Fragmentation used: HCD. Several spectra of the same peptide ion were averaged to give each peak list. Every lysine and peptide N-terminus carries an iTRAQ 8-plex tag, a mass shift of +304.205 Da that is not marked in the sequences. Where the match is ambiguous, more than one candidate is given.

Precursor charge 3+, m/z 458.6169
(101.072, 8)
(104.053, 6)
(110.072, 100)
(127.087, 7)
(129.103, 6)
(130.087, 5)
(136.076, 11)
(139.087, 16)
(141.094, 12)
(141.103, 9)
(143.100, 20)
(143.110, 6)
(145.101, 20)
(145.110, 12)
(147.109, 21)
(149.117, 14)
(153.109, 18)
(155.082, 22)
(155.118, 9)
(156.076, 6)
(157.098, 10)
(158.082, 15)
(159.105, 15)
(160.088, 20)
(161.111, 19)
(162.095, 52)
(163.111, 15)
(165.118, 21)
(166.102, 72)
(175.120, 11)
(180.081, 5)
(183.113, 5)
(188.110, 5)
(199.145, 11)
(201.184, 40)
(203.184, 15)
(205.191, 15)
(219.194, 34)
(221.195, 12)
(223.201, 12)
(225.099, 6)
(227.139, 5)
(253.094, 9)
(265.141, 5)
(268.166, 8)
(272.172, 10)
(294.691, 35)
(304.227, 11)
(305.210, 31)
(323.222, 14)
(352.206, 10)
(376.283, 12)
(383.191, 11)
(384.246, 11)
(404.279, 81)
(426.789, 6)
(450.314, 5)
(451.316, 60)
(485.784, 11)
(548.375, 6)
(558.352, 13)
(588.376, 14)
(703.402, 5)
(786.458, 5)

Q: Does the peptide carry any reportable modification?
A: No, none to report.

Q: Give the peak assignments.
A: 451.316: y1 +K; 588.376: y2 +H; 294.691: y2²⁺; 703.402: y3 +D; 352.206: y3²⁺; 485.784: y6²⁺ +PGL; 404.279: b1 +V; 558.352: b3 +PG; 786.458: b5 +LD; 376.283: a1; 268.166: PGL internal; 383.191: PGLD internal; 110.072: imm. H; 305.210: cleaved tag

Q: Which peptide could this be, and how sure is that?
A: VPGLDHK, probability 0.99

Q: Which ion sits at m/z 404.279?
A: The signal at m/z 404.279 is annotated b1: the first residue (V), charge 1+.

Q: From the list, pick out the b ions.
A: b1, b3 and b5.